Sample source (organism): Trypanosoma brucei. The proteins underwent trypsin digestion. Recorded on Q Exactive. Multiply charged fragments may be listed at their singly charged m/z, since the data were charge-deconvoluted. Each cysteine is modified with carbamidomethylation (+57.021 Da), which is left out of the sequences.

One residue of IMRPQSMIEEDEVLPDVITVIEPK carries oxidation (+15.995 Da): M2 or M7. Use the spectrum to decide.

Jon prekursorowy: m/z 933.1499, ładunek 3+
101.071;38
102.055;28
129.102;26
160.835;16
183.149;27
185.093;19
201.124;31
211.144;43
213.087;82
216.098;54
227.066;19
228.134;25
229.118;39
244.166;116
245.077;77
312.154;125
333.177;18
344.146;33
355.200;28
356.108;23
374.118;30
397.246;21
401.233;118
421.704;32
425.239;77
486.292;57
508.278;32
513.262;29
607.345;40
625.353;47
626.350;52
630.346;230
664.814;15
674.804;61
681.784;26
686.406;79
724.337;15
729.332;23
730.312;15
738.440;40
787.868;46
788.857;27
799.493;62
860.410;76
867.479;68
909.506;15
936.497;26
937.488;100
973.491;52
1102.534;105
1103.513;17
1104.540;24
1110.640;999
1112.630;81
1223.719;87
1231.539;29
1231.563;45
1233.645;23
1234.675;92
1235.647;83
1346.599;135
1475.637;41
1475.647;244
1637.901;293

The site turns out to be M7: IMRPQSM(+15.99)IEEDEVLPDVITVIEPK. The fragment evidence, b3(2+) at 201.124, b3 at 401.233 and b5 at 626.350, agrees with M7 but not with M2.

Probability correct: 98%
Ion assignments: 1110.64 = y10, 1475.65 = b12, 1346.60 = b11, 312.15 = int. PDV, 401.23 = b3, 244.17 = y2, 1102.53 = b9, 1223.72 = y11, 213.09 = int. PD, 686.41 = y6, 425.24 = int. VLPD, 245.08 = int. ED, 860.41 = b7, 799.49 = y7, 486.29 = y4, 216.10 = int. QS, 626.35 = b5, 973.49 = b8, 625.35 = int. PDVITV, 787.87 = b13(2+), 1231.56 = b10, 211.14 = int. LP, 229.12 = int. EV, 101.07 = immonium Q, 344.15 = int. DEV, 421.70 = b7-18(2+), 201.12 = b3(2+), 374.12 = int. EED, 513.26 = int. MRPQ, 355.20 = y3-18, 102.06 = immonium E, 183.15 = int. LP-28, 129.10 = y1-18, 356.11 = int. EED-18, 729.33 = b12-18(2+), 185.09 = int. PD-28, 227.07 = int. ED-18